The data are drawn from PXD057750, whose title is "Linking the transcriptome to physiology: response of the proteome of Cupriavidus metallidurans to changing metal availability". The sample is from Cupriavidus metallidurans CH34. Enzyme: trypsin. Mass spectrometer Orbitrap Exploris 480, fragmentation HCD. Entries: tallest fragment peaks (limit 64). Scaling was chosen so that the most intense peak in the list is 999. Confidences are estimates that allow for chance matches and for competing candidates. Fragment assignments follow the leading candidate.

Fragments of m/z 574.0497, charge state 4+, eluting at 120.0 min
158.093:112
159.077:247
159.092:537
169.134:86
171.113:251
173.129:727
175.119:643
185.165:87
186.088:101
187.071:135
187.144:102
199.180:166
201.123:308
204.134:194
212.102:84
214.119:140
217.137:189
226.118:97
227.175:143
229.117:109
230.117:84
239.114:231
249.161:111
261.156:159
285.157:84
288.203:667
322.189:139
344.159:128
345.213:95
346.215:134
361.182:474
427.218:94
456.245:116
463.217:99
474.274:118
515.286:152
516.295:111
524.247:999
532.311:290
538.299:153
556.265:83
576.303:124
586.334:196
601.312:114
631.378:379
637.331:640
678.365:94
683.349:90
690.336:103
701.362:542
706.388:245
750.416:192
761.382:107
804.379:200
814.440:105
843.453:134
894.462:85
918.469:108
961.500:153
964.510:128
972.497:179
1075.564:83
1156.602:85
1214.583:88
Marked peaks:
  158.093 y1-NH3
  175.119 y1
  239.114 b2
  288.203 y2
  427.218 b8++
  538.299 b5
  706.388 b7
  843.453 y7
  972.497 y8
  1156.602 y10
Putative peptide: THLVSPAM[Oxidation]AAAAAIEGHFVDIR
Confidence: 90%
Modified residues: oxidation on M8
Monoisotopic mass: 2292.1685 Da
Intensity explained: 19%
Protein's organism: Cupriavidus metallidurans
Measured neutral mass: 2292.170 Da